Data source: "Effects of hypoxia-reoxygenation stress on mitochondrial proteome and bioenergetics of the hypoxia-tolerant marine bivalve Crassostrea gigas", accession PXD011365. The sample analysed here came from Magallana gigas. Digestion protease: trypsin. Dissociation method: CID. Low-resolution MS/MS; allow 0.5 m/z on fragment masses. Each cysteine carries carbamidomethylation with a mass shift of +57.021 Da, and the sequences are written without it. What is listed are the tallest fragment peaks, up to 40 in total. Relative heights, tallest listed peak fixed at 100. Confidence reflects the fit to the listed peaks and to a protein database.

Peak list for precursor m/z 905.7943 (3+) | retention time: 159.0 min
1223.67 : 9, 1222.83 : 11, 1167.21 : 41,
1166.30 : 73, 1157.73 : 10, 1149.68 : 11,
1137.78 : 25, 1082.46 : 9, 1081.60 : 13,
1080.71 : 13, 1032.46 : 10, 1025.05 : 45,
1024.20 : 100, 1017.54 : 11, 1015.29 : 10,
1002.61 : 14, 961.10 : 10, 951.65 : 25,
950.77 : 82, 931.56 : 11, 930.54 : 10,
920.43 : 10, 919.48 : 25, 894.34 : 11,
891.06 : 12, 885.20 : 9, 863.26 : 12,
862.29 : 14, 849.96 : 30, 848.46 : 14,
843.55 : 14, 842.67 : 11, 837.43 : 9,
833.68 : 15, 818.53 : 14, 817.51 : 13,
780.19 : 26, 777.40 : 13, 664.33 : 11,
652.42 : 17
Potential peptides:
1. IGTIGNLFPEDFHELLAAIEEVCK, probability 99%
Molecular formula: C123H191N29O38S
Calculated mass: 2714.3626 Da
Intensity explained: 55%
Residues whose order the peaks leave open: I1-T3, P9-E10, F12-L15, E20-K24
Identified fragments:
y17^2+	1024.20
y16^2+	950.77
y20^2+	1166.30
y13^2+	780.19
y8	919.48
y19^2+	1137.78
b7-NH3	652.42
y7	848.46
y6	777.40
y18^2+	1080.71
y21^2+	1222.83
b15^2+	842.67
y5	664.33
y8 13C	920.43
y9	1032.46
y14^2+	837.43